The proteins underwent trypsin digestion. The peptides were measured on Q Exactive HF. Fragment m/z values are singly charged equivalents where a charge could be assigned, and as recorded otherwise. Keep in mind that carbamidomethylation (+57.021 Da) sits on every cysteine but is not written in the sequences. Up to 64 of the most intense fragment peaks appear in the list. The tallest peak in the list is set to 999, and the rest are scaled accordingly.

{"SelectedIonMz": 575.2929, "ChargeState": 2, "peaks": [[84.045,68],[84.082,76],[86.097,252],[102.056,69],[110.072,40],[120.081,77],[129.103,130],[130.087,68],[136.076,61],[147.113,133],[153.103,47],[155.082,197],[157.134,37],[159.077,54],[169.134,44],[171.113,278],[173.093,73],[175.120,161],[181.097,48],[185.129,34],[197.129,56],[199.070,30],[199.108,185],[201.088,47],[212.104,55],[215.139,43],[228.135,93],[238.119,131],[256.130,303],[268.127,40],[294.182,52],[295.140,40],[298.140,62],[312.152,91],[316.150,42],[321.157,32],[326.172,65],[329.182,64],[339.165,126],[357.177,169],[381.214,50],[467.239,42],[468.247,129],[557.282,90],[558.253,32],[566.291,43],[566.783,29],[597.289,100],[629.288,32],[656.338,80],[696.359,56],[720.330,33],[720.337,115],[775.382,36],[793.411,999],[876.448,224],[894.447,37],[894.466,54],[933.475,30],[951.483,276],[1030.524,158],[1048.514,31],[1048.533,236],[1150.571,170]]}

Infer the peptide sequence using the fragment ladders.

The precursor sits at m/z 575.2929 with charge 2+, so the neutral mass is 1148.571 Da.

y series from the C-terminal end, starting value H2O + H+ (19.018):
y1 147.113: +128.095 = K
y2 294.182: +147.069 = F
y3 381.214: +87.032 = S
y4 468.247: +87.033 = S
y5 597.289: +129.042 = E
y6 696.359: +99.070 = V
y7 793.411: +97.052 = P
y8 894.466: +101.055 = T
y9 951.483: +57.017 = G
y10 1048.533: +97.050 = P
What remains between the final y ion and the whole peptide (MH+)? 101.05 = T

b ions: N-terminus first, starting mass one proton (1.007):
b2 199.108: +198.101 = a gap that could be P + T
b3 256.130: +57.022 = G
b4 357.177: +101.047 = T

The peptide that matches is TPGTPVESSFK, with a calculated mass of 1148.571 Da.

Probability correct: 99%
Assigned peaks:
147.113: y(1) +K
294.182: y(2) +F
381.214: y(3) +S
468.247: y(4) +S
597.289: y(5) +E
696.359: y(6) +V
793.411: y(7) +P
894.466: y(8) +T
951.483: y(9) +G
1048.533: y(10) +P
199.108: b(2) +TP
256.130: b(3) +G
357.177: b(4) +T
129.103: y(1)-H2O
130.087: y(1)-NH3
876.448: y(8)-H2O
933.475: y(9)-H2O
467.239: y(9)-H2O^2+
1030.524: y(10)-H2O
181.097: b(2)-H2O
238.119: b(3)-H2O
339.165: b(4)-H2O
171.113: a(2)
228.135: a(3)
329.182: a(4)
566.291: precursor-H2O^2+
566.783: precursor-NH3^2+
155.082: internal-PG
159.077: internal-GT
169.134: internal-PV-CO
197.129: internal-PV
298.140: internal-VES-H2O
316.150: internal-VES
326.172: internal-PVE
84.045: immonium E-H2O
84.082: immonium K-NH3
102.056: immonium E
120.081: immonium F